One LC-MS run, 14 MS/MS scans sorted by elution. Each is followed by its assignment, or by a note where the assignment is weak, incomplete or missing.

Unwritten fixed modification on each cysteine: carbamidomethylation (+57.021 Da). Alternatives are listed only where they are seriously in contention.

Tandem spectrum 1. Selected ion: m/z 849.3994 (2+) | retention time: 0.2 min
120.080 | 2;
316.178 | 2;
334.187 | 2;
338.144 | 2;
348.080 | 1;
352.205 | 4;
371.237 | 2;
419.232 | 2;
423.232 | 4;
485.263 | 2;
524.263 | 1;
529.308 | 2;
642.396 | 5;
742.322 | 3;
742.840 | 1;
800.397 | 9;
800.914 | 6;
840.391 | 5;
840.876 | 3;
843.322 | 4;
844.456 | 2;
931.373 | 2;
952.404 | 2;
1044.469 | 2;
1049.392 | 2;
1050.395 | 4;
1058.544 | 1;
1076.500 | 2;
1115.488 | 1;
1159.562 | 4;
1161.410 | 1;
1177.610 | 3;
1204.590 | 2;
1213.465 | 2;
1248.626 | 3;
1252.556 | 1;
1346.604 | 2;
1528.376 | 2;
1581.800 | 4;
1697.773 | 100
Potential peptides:
* LTHATS[Phospho]YSDIGTPVR [0.55]
* LTHAT[Phospho]SYSDIGTPVR [0.35]
* LTHATSY[Phospho]SDIGTPVR [0.05]
Precursor neutral mass: 1696.784 Da
Peak assignments, taking the likeliest candidate: 800.40 -> precursor-H3PO4^2+ | 642.40 -> y6 | 840.39 -> precursor-H2O^2+ | 423.23 -> b4 | 352.21 -> b3 | 840.88 -> precursor-NH3^2+ | 1248.63 -> y12-H3PO4 | 742.32 -> y13^2+ | 844.46 -> y8 | 334.19 -> b3-H2O | 529.31 -> y5 | 371.24 -> y3 | 1346.60 -> y12

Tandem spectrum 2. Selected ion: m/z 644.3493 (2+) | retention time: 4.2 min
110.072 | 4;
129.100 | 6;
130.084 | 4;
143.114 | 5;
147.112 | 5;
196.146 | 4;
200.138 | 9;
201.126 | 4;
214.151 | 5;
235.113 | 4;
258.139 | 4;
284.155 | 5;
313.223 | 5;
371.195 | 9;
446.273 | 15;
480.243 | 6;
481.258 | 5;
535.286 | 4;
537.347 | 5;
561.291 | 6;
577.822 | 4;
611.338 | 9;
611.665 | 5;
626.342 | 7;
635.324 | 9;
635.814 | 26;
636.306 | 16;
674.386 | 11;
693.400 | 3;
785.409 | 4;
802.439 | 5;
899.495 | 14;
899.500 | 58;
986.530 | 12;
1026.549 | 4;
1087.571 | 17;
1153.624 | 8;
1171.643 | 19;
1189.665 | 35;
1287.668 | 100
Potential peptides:
* VTTSPQLDSLAR [0.99]
Modified residues: none
Precursor neutral mass: 1286.684 Da
Order taken from the database: V1-T2, S9-R12
Peak assignments: 1087.57 -> y10 | 446.27 -> y4 | 899.50 -> y8 | 986.53 -> y9 | 674.39 -> y6 | 371.20 -> b4-H2O | 561.29 -> y5 | 284.16 -> b3-H2O | 802.44 -> y7 | 201.13 -> b2 | 535.29 -> y10-H2O^2+ | 785.41 -> y7-NH3

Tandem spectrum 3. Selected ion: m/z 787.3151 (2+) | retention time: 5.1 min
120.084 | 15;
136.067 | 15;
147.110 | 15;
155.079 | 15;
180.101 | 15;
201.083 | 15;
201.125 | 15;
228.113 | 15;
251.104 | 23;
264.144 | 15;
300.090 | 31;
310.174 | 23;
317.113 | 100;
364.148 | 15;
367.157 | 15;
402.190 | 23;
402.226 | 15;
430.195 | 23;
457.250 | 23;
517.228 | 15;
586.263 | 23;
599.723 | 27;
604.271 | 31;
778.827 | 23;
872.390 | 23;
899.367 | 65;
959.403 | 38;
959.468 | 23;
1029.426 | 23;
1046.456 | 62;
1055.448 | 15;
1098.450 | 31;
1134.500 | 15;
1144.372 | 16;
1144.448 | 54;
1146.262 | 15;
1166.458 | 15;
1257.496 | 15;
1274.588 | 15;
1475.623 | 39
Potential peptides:
* SNDLSSAS[Phospho]QM[Oxidation]FYK [0.85]
* SNDLSS[Phospho]ASQM[Oxidation]FYK [0.15]
Modified residues: phosphorylation on S8 and oxidation on M10
Precursor neutral mass: 1572.616 Da
Order taken from the database: S1-D3, S6-Q9, Y12-K13
Peak assignments, taking the likeliest candidate: 317.11 -> b3 | 1046.46 -> y9-H3PO4 | 1144.45 -> y9 | 604.27 -> y4 | 310.17 -> y2 | 430.20 -> b4 | 457.25 -> y3 | 872.39 -> b9-H3PO4 | 120.08 -> imm F | 517.23 -> b5 | 1166.46 -> b11-H3PO4 | 1274.59 -> y11-H3PO4

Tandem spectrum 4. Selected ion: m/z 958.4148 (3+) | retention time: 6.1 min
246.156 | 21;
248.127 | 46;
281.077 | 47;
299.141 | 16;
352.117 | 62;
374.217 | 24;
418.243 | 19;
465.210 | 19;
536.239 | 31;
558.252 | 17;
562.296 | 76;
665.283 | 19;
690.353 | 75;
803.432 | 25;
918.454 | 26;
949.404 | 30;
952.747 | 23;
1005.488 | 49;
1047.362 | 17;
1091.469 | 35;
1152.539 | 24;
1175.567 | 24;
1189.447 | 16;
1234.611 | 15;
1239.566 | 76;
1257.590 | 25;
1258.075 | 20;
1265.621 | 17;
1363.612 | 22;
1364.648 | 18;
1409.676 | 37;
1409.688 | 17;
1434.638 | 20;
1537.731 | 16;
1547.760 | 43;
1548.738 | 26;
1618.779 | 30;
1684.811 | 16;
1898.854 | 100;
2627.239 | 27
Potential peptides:
* S[Phospho]ASASTADFEAAFQGLSM[Oxidation]SDIQGSTAAR [0.30]
* SASAS[Phospho]TADFEAAFQGLSM[Oxidation]SDIQGSTAAR [0.30]
* SAS[Phospho]ASTADFEAAFQGLSM[Oxidation]SDIQGSTAAR [0.25]
* SASAST[Phospho]ADFEAAFQGLSM[Oxidation]SDIQGSTAAR [0.10]
Precursor neutral mass: 2872.223 Da
Peak assignments, taking the likeliest candidate: 562.30 -> y6 | 1239.57 -> y12 | 690.35 -> y7 | 1005.49 -> y10 | 1409.68 -> y14 | 1091.47 -> b12-H3PO4 | 949.40 -> b10-H3PO4 | 918.45 -> y9 | 803.43 -> y8 | 1175.57 -> y12-CH4SO | 1152.54 -> y11 | 952.75 -> precursor-NH3^3+ | 246.16 -> y2 | 418.24 -> y4 | 558.25 -> b7-H3PO4 | 1047.36 -> b10 | 299.14 -> b4-H3PO4 | 1537.73 -> y15 | 1684.81 -> y16 | 1189.45 -> b12

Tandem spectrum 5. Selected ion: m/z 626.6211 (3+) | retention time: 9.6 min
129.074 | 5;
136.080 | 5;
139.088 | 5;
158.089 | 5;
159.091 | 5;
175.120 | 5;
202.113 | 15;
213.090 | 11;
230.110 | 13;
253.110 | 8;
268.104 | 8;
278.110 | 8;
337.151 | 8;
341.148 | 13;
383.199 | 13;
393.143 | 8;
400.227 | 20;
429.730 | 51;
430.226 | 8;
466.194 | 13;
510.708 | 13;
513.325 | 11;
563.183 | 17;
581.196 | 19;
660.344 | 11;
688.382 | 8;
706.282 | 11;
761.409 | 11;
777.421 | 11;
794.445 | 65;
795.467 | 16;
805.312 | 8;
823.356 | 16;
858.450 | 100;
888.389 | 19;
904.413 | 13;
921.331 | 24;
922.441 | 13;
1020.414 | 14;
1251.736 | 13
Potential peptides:
* TQS[Phospho]PSPDQVPTM[Oxidation]IPQR [0.65]
* TQSPS[Phospho]PDQVPTM[Oxidation]IPQR [0.30]
Precursor neutral mass: 1876.841 Da
Peak assignments, taking the likeliest candidate: 858.45 -> y7 | 429.73 -> y7^2+ | 921.33 -> b8 | 400.23 -> y3 | 581.20 -> b5 | 563.18 -> b5-H2O | 823.36 -> b8-H3PO4 | 1020.41 -> b9 | 230.11 -> b2 | 383.20 -> y3-NH3 | 922.44 -> b9-H3PO4 | 213.09 -> b2-NH3 | 660.34 -> y5 | 761.41 -> y6 | 175.12 -> y1

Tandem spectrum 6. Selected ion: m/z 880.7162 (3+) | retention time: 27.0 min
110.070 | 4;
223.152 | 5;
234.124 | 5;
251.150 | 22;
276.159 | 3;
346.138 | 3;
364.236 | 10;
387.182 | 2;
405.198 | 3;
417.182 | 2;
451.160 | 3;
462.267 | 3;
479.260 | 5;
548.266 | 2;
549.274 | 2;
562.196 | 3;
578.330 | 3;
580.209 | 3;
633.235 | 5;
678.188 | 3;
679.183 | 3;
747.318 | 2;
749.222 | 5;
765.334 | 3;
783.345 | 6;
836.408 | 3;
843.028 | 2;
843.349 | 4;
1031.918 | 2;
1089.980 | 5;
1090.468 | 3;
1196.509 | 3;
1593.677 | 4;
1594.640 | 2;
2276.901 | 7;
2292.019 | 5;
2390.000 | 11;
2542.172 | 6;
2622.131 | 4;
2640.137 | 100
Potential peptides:
* LHIDVEEISSTGEDRS[Phospho]NTGDEEK [0.30]
* LHIDVEEISSTGEDRSNT[Phospho]GDEEK [0.15]
* LHIDVEEISS[Phospho]TGEDRSNTGDEEK [0.15]
* LHIDVEEIS[Phospho]STGEDRSNTGDEEK [0.15]
Precursor neutral mass: 2639.127 Da
Peak assignments, taking the likeliest candidate: 2640.14 -> precursor | 251.15 -> b2 | 2390.00 -> y21 | 364.24 -> b3 | 2276.90 -> y20 | 2292.02 -> y21-H3PO4 | 1089.98 -> y20-H3PO4^2+ | 479.26 -> b4 | 223.15 -> a2 | 1593.68 -> y15-H3PO4 | 110.07 -> imm H | 276.16 -> y2 | 836.41 -> b7 | 405.20 -> y3 | 578.33 -> b5 | 387.18 -> y3-H2O | 1031.92 -> y18^2+

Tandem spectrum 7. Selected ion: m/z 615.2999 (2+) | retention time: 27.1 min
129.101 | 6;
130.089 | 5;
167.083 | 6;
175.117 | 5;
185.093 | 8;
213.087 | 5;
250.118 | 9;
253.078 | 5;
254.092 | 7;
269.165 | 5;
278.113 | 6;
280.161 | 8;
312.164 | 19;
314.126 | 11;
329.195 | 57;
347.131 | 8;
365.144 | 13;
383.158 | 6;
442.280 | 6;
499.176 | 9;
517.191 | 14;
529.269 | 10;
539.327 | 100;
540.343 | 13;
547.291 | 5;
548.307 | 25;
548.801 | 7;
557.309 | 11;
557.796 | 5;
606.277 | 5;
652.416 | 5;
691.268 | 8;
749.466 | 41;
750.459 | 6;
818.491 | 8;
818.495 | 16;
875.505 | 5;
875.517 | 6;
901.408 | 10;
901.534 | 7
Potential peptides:
* DPTS[Phospho]PIPIPGR [0.95]
Modified residues: phosphorylation on S4
Precursor neutral mass: 1228.585 Da
Order taken from the database: T3-S4, P9-G10
Peak assignments: 539.33 -> y5 | 329.20 -> y3 | 749.47 -> y7 | 312.16 -> y3-NH3 | 901.41 -> b8 | 818.49 -> y8-H3PO4 | 185.09 -> a2 | 691.27 -> b6 | 442.28 -> y4 | 383.16 -> b4-H3PO4 | 175.12 -> y1 | 213.09 -> b2 | 557.80 -> y10^2+ | 652.42 -> y6

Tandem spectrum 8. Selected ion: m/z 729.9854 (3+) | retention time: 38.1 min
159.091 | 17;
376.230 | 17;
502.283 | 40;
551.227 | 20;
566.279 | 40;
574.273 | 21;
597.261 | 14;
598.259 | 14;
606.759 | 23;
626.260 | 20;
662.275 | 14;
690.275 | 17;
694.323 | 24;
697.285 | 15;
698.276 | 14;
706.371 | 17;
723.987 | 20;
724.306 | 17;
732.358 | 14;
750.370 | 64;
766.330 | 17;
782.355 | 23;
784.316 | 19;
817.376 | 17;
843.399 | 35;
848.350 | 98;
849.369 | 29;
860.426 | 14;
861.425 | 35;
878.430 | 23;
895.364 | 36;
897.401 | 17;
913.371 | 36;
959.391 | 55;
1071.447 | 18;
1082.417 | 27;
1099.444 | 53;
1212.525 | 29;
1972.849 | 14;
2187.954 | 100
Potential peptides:
* TNSDAHASEWLQGTSFT[Phospho]QK [0.60]
* TNSDAHASEWLQGTS[Phospho]FTQK [0.35]
Precursor neutral mass: 2186.934 Da
Peak assignments, taking the likeliest candidate: 848.35 -> y7 | 750.37 -> y7-H3PO4 | 959.39 -> y8-NH3 | 1099.44 -> b10 | 913.37 -> b9 | 895.36 -> b9-H2O | 1212.53 -> b11 | 1082.42 -> b10-NH3 | 606.76 -> b11^2+ | 878.43 -> y8-H3PO4 | 626.26 -> b6 | 723.99 -> precursor-H2O^3+ | 784.32 -> b8 | 1071.45 -> a10 | 724.31 -> precursor-NH3^3+ | 159.09 -> imm W | 690.28 -> y5 | 697.29 -> b7 | 598.26 -> b11-NH3^2+ | 662.28 -> b12-NH3^2+ | 1972.85 -> y17

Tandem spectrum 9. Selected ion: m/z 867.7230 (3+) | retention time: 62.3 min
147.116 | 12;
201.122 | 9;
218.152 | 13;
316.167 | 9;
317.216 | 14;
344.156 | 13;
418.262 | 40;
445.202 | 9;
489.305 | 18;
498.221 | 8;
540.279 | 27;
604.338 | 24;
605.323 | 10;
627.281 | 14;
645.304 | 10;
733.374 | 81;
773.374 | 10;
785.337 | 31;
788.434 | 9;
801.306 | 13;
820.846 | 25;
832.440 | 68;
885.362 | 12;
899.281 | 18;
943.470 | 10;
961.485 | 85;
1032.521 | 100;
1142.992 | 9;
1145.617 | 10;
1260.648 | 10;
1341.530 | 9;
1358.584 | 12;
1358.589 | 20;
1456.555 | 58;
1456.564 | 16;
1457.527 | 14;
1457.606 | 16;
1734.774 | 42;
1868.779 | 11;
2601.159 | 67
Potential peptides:
* AGSGATLSQSNS[Phospho]EADLAEVEDATVAK [0.50]
* AGSGATLSQS[Phospho]NSEADLAEVEDATVAK [0.40]
* AGSGATLS[Phospho]QSNSEADLAEVEDATVAK [0.05]
Precursor neutral mass: 2600.147 Da
Peak assignments, taking the likeliest candidate: 1032.52 -> y10 | 961.49 -> y9 | 733.37 -> y7 | 832.44 -> y8 | 2601.16 -> precursor | 1456.56 -> b15 | 418.26 -> y4 | 540.28 -> b7-H2O | 604.34 -> y6 | 489.31 -> y5 | 317.22 -> y3 | 218.15 -> y2 | 344.16 -> b5 | 1358.58 -> b15-H3PO4 | 1868.78 -> b19 | 1260.65 -> y12 | 773.37 -> b9 | 1145.62 -> y11 | 943.47 -> y9-H2O | 445.20 -> b6 | 201.12 -> y2-NH3 | 1341.53 -> b14

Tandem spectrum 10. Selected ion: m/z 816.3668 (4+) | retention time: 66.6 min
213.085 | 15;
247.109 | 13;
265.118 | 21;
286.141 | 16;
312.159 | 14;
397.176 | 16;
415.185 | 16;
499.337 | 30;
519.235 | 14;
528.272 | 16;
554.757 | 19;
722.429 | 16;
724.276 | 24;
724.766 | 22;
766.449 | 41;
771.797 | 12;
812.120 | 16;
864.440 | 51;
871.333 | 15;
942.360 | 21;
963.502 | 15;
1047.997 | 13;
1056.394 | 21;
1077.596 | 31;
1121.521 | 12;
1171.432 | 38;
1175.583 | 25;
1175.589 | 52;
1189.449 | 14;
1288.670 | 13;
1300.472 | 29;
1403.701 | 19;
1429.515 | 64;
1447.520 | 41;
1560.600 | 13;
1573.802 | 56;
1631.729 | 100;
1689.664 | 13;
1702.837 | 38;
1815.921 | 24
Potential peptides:
* EYSQDHEANDEEIEGLDLPDVPTS[Phospho]PVRK [0.80]
* EYSQDHEANDEEIEGLDLPDVPT[Phospho]SPVRK [0.10]
Precursor neutral mass: 3261.438 Da
Peak assignments, taking the likeliest candidate: 1631.73 -> precursor^2+ | 1429.52 -> b12-H2O | 1573.80 -> y14 | 864.44 -> y7 | 1447.52 -> b12 | 766.45 -> y7-H3PO4 | 1171.43 -> b10-H2O | 1702.84 -> y15 | 1077.60 -> y10-H3PO4 | 499.34 -> y4 | 1300.47 -> b11-H2O | 1175.58 -> y10 | 724.28 -> b12^2+ | 1815.92 -> y16 | 1056.39 -> b9-H2O | 942.36 -> b8-H2O | 265.12 -> a2 | 1403.70 -> y12 | 812.12 -> precursor-NH3^4+ | 286.14 -> internal GLD | 415.19 -> internal EGLD | 213.09 -> internal PD | 963.50 -> y8 | 871.33 -> b7-H2O | 1189.45 -> b10 | 312.16 -> internal PDV | 1689.66 -> b14 | 1288.67 -> y11 | 1560.60 -> b13 | 771.80 -> b13-H2O^2+

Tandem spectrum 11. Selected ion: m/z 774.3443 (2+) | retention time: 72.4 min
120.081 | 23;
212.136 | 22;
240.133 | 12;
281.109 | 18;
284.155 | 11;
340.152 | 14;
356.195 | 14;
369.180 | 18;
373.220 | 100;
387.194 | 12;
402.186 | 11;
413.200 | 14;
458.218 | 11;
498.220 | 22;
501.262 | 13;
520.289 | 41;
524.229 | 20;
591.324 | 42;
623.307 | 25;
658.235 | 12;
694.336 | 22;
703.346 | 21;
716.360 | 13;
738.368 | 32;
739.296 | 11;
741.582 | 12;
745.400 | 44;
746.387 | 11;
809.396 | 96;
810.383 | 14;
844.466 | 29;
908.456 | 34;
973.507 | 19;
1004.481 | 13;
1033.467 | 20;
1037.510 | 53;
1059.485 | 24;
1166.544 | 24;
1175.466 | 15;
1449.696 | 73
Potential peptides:
* TS[Phospho]LEEVAM[Oxidation]AFPTR [0.60]
* T[Phospho]SLEEVAM[Oxidation]AFPTR [0.35]
Precursor neutral mass: 1546.674 Da
Peak assignments, taking the likeliest candidate: 373.22 -> y3 | 809.40 -> y7 | 1037.51 -> y9 | 745.40 -> y7-CH4SO | 591.32 -> y5 | 520.29 -> y4 | 908.46 -> y8 | 738.37 -> y6 | 844.47 -> y8-CH4SO | 1166.54 -> y10 | 120.08 -> imm F | 973.51 -> y9-CH4SO | 1175.47 -> b10 | 413.20 -> b4-H3PO4 | 356.20 -> y3-NH3 | 739.30 -> b6 | 284.16 -> b3-H3PO4

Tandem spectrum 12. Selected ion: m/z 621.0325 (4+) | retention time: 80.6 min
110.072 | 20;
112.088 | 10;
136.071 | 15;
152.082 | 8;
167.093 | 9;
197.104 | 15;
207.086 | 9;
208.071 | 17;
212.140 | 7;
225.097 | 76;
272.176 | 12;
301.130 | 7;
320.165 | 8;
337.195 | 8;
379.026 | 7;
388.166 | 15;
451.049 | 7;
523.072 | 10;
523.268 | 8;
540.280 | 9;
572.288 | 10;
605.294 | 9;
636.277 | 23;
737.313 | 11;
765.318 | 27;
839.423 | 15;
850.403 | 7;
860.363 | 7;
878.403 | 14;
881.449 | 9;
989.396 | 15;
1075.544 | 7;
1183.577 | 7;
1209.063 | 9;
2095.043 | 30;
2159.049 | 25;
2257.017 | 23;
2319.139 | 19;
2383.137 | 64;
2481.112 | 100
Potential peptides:
* SHYSNRDELPM[Oxidation]RPSS[Phospho]AERPR [0.45]
* SHYSNRDELPM[Oxidation]RPS[Phospho]SAERPR [0.45]
Precursor neutral mass: 2480.101 Da
Peak assignments, taking the likeliest candidate: 2481.11 -> precursor | 225.10 -> b2 | 2159.05 -> y18-H3PO4 | 2257.02 -> y18 | 110.07 -> imm H | 989.40 -> b8 | 388.17 -> b3 | 197.10 -> a2 | 878.40 -> b15-H3PO4^2+ | 272.18 -> y2 | 737.31 -> b18^3+ | 112.09 -> imm R-NH3 | 207.09 -> b2-H2O | 540.28 -> y4-NH3 | 881.45 -> y8-H3PO4 | 860.36 -> b7

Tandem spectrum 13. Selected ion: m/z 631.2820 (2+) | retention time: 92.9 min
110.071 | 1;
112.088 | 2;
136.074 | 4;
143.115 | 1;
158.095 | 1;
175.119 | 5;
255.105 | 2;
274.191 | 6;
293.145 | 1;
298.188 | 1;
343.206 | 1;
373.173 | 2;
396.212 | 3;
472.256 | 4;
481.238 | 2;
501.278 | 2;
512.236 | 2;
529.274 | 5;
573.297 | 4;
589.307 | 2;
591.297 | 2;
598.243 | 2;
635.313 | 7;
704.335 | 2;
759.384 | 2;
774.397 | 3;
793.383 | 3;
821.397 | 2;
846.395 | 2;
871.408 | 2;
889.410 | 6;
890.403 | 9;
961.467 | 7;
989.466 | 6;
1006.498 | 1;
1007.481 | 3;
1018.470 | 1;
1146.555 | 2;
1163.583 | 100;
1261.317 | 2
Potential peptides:
* SGLDRYES[Phospho]VR [0.99]
Modified residues: phosphorylation on S8
Precursor neutral mass: 1260.549 Da
Order taken from the database: S1-D4, Y6-S8
Peak assignments: 890.40 -> b8-H3PO4 | 635.31 -> y5-H3PO4 | 989.47 -> b9-H3PO4 | 274.19 -> y2 | 175.12 -> y1 | 529.27 -> b5 | 472.26 -> y4-H3PO4 | 136.07 -> imm Y | 396.21 -> y6-H3PO4^2+ | 373.17 -> b4 | 112.09 -> imm R-NH3 | 501.28 -> a5 | 158.10 -> y1-NH3 | 343.21 -> y3-H3PO4

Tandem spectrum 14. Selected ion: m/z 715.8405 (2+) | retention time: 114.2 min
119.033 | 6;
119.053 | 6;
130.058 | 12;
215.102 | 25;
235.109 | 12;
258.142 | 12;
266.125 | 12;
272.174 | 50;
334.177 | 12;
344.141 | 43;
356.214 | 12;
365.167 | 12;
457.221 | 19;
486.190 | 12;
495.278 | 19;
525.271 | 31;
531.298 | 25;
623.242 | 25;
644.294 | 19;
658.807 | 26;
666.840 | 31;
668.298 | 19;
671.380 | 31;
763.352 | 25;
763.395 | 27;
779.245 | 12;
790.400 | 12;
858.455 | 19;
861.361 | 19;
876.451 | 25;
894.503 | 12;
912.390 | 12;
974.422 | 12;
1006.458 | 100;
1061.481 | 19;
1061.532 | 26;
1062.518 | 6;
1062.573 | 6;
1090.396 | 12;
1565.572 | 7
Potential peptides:
* DVEIITHPSS[Phospho]PR [0.90]
* DVEIITHPS[Phospho]SPR [0.05]
Modified residues: phosphorylation on S10
Precursor neutral mass: 1429.666 Da
Order taken from the database: D1-V2, T6-S10, P11-R12
Peak assignments, taking the likeliest candidate: 272.17 -> y2 | 344.14 -> b3 | 525.27 -> y5-H3PO4 | 666.84 -> precursor-H3PO4^2+ | 763.40 -> y7-H3PO4 | 1061.53 -> b10-H3PO4 | 215.10 -> b2 | 861.36 -> y7 | 457.22 -> b4 | 495.28 -> y9-H3PO4^2+ | 790.40 -> b7-H2O

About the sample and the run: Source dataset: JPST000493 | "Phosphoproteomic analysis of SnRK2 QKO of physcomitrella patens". The sample: organism: Physcomitrella patens. enzyme=trypsin. Mass spectrometer: TripleTOF 5600.